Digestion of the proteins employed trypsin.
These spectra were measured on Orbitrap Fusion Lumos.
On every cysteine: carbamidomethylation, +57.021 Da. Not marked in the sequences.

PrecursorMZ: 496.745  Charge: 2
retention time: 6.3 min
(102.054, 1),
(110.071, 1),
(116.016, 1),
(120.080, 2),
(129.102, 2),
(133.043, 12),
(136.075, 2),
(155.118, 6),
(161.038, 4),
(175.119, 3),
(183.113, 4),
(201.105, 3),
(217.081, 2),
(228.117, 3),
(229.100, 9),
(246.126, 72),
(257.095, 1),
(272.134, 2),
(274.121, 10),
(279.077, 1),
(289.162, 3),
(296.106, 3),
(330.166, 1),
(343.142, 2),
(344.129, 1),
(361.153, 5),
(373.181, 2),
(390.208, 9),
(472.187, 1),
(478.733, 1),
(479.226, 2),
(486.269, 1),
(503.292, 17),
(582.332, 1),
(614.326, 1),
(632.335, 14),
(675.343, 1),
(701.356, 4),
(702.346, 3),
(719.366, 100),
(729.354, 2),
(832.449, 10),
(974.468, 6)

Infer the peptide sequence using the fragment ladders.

The precursor at m/z 496.745 with charge 2+ has a neutral mass of 991.475 Da.

y ladder (C-terminus first), start = water + proton (19.018):
y1 175.119: +156.101 = R
y2 289.162: +114.043 = N
y3 390.208: +101.046 = T
y4 503.292: +113.084 = L/I
y5 632.335: +129.043 = E
y6 719.366: +87.031 = S
y7 832.449: +113.083 = L/I
How far from the last y ion to MH+? 160.03 = C(+57.02)

b ions read from the N-terminal end; the starting point is a proton (1.007):
b2 274.121: +273.114 = tentatively C(+57.02) + L/I, or S + W, order unknown
b3 361.153: +87.032 = S

The match is the peptide CLSELTNR. Its calculated mass is 991.476 Da. The mass differences alone cannot distinguish L from I.

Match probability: 99%
Interpreted peaks:
175.119	y1
289.162	y2
390.208	y3
503.292	y4
632.335	y5
719.366	y6
832.449	y7
274.121	b2
361.153	b3
272.134	y2-NH3
373.181	y3-NH3
486.269	y4-NH3
614.326	y5-H2O
701.356	y6-H2O
702.346	y6-NH3
343.142	b3-H2O
472.187	b4-H2O
133.043	a1
246.126	a2
217.081	int SE
330.166	int LSE
102.054	immonium E